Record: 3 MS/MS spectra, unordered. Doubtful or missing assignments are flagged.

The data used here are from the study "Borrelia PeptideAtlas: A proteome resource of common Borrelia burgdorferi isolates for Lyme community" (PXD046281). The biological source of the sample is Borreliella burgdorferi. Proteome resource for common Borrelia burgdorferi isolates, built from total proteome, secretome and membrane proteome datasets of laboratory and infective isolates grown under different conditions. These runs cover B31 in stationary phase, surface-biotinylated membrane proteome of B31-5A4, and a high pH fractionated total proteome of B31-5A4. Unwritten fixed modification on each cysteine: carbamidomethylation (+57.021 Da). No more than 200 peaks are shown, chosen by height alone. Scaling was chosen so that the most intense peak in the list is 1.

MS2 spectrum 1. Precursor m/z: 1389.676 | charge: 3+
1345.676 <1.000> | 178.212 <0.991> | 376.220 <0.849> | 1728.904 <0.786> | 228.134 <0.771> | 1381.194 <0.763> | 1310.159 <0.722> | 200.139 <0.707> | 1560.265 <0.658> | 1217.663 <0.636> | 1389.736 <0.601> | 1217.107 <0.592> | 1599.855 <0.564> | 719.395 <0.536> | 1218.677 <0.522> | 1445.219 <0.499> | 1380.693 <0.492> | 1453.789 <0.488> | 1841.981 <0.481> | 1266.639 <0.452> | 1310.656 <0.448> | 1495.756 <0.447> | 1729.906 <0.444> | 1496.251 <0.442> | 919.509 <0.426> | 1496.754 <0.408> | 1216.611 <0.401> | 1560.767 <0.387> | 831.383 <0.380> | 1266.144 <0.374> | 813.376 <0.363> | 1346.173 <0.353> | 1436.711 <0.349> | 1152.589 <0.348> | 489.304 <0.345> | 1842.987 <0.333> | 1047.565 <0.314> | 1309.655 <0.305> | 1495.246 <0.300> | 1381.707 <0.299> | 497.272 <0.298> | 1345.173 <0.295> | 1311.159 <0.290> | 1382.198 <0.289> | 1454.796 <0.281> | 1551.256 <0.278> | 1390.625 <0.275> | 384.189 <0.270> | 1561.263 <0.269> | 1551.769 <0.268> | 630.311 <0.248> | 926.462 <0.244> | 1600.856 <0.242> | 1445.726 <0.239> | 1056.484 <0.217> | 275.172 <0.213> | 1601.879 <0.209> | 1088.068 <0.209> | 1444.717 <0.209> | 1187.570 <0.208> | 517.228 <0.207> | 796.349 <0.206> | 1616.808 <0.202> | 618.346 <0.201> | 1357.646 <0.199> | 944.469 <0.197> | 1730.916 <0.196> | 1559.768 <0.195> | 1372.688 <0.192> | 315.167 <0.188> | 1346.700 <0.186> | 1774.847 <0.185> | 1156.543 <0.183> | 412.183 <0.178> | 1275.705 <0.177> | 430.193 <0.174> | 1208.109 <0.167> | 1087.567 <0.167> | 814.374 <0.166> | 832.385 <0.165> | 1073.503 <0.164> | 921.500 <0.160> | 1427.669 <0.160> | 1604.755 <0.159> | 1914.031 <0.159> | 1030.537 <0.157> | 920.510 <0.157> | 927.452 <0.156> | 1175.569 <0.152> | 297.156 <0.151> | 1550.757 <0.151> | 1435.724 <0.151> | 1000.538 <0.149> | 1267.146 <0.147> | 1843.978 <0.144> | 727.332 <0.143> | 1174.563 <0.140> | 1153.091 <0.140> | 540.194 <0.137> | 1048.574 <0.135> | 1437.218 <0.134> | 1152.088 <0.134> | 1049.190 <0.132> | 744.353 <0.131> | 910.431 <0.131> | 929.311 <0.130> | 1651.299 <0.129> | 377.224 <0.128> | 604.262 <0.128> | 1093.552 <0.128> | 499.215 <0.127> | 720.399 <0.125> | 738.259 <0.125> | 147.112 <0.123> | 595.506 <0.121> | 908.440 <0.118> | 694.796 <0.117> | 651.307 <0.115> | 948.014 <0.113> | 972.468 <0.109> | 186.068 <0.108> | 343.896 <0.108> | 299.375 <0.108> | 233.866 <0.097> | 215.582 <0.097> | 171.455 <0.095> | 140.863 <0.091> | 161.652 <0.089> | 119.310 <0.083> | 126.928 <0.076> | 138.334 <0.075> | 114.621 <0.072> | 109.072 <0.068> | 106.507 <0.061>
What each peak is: none made
Peptide: not identified

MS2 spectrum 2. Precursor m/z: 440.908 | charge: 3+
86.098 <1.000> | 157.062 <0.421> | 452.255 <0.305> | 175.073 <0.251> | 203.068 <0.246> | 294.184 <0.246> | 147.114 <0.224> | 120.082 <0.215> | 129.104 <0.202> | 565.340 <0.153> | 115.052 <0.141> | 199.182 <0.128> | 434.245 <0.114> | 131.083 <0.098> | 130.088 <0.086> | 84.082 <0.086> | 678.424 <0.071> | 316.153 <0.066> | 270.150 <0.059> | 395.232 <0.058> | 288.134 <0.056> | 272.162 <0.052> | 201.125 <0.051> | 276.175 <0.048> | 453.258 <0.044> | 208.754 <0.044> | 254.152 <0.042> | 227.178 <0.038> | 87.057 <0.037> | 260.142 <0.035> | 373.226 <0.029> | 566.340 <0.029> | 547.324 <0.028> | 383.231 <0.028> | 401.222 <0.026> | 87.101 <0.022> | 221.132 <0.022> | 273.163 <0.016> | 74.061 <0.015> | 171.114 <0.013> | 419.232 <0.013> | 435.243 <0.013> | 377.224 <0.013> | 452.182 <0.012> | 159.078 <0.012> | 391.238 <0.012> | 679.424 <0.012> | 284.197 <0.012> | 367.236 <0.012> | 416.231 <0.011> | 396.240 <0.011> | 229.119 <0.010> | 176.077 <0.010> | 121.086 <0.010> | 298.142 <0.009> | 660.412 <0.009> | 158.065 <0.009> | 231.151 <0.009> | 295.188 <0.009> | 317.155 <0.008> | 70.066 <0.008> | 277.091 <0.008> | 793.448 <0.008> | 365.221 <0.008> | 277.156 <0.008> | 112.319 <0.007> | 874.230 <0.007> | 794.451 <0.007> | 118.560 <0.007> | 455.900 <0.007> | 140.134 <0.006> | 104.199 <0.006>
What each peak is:
- y1 +K, 147.114
- y1(2+), 74.061
- y7(2+), 395.232
- y8(2+) +N, 452.255
- b1 +(+42.01)-N, 157.062
- b2 +I, 270.150
- y1-H2O, 129.104
- y1-NH3, 130.088
- TG-CO internal, 131.083
- TG internal, 159.078
- IN(+0.98)-CO internal, 201.125
- IN(+0.98) internal, 229.119
- imm K-NH3, 84.082
- imm L/I, 86.098
- imm N, 87.057
- imm F, 120.082
- imm L/I isotope, 87.101
- imm F isotope, 121.086
- b1 isotope, 158.065
Peptide: (+42.01)-NIFNTGQKIN(+0.98)K at M+1
Estimated probability: 75%
Not ruled out: (+42.01)-NIFNTGQ(+0.98)KINK at M+1 (prob. 15%); (+42.01)-NIFN(+0.98)TGQKINK at M+1 (prob. 5%)
The fragments leave the site open.

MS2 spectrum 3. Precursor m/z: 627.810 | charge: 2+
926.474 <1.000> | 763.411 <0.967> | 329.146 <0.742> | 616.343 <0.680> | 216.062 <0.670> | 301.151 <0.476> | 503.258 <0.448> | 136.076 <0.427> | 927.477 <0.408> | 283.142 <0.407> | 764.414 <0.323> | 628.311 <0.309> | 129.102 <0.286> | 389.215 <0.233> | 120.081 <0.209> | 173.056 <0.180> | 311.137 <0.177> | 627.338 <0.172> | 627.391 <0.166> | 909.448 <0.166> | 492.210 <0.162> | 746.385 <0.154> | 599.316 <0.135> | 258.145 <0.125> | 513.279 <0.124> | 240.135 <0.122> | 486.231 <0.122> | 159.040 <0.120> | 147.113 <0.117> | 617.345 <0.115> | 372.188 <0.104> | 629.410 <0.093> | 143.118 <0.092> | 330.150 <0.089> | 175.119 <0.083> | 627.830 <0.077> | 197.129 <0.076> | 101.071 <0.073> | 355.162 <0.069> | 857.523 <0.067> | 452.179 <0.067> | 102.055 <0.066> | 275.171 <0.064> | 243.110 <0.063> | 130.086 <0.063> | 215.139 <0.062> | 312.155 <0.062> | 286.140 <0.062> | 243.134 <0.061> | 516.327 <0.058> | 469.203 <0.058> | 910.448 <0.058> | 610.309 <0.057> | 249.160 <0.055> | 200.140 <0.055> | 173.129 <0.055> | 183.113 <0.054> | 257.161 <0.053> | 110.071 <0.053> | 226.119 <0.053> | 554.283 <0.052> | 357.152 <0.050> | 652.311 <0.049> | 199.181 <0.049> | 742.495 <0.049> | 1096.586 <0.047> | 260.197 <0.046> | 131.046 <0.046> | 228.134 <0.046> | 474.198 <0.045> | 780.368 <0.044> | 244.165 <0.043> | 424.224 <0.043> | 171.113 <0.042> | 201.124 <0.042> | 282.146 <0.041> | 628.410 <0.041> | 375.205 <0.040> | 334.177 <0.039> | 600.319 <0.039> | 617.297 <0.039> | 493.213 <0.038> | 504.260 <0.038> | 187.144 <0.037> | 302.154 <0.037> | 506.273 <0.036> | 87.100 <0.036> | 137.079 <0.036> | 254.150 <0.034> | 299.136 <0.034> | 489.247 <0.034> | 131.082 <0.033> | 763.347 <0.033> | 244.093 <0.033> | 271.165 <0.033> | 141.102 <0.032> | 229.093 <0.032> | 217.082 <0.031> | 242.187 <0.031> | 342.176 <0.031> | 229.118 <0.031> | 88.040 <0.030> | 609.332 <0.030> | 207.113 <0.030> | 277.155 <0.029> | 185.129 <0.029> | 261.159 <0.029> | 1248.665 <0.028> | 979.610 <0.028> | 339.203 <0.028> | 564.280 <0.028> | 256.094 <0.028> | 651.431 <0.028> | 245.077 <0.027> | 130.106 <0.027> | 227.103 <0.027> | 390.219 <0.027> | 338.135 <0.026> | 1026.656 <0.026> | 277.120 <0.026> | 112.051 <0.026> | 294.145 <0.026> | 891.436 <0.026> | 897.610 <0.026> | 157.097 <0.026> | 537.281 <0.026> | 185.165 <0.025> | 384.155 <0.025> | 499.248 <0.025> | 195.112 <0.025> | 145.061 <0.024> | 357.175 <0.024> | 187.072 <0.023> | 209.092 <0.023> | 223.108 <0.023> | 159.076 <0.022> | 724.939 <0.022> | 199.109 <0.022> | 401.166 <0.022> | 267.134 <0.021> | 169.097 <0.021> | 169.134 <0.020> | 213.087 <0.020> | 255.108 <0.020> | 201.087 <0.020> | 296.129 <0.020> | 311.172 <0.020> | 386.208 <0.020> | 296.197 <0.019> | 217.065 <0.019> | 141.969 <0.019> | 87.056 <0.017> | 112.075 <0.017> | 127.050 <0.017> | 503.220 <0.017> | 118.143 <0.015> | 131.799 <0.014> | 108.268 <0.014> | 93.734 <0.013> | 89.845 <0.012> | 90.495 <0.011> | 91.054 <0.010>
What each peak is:
- y1 +K, 147.113
- y2 +Q, 275.171
- y3 +N, 389.215
- y4 +N, 503.258
- y5 +L, 616.343
- y6 +F, 763.411
- y7 +Y, 926.474
- y9 +GL, 1096.586
- y1-H2O, 129.102
- y1-NH3, 130.086
- y2-H2O, 257.161
- y2-NH3, 258.145
- y3-NH3, 372.188
- y4-NH3, 486.231
- y5-NH3, 599.316
- y6-NH3, 746.385
- y7-NH3, 909.448
- a2, 187.072
- GL-CO internal, 143.118
- GL internal, 171.113
- LN-CO internal, 200.140
- LN internal, 228.134
- NN internal, 229.093
- NQ internal, 243.110
- LY-CO internal, 249.160
- FL internal, 261.159
- LY internal, 277.155
- YF-CO internal, 283.142
- YF internal, 311.137
- GLY internal, 334.177
- LNN internal, 342.176
- NNQ internal, 357.152
- FLN internal, 375.205
- LYF internal, 424.224
- FLNN internal, 489.247
- imm N, 87.056
- imm D, 88.040
- imm Q, 101.071
- imm F, 120.081
- imm Y, 136.076
- y1-H2O isotope, 130.106
- imm Y isotope, 137.079
- y3 isotope, 390.219
- y4 isotope, 504.260
- y5-NH3 isotope, 600.319
- y5 isotope, 617.345
- y6 isotope, 764.414
- y7-NH3 isotope, 910.448
- y7 isotope, 927.477
Peptide: (+42.01)-DGLYFLNNQK at M+1
Estimated probability: 90%
Modifications: acetylation on the N-terminus | Calculated monoisotopic mass: 1252.6088 Da | Bond coverage: 8 of 9 | Order not fixed by the main ion series: G2-L3